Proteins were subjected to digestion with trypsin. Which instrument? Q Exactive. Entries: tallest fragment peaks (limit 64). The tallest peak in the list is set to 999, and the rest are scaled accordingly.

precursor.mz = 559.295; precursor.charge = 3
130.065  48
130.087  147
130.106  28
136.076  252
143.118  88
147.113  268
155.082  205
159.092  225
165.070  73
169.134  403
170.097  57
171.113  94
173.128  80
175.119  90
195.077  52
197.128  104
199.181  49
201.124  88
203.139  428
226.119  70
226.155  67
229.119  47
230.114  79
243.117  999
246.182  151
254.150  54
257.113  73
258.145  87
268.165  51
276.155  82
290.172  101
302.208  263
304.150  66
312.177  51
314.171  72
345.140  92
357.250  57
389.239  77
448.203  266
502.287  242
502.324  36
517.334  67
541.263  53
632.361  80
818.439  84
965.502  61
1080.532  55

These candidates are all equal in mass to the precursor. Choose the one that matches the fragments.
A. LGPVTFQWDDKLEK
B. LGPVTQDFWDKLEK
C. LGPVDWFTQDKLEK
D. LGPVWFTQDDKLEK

(B)
Ion types: b and y; matched: 7 for A, 10 for B, 7 for C and 7 for D.

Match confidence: 99%
Fragment assignments: y1 +K at 147.113; y2 +E at 276.155; y3 +L at 389.239; y4 +K at 517.334; y5 +D at 632.361; y6 +W at 818.439; y7 +F at 965.502; y8 +D at 1080.532; b2 +LG at 171.113; b3 +P at 268.165; y1-17 at 130.087; y2-18 at 258.145; y2-17^2 at 130.065; a2 at 143.118; internal-GPV at 254.150; internal-TQD at 345.140; internal-PVTQD at 541.263; imm(W) at 159.092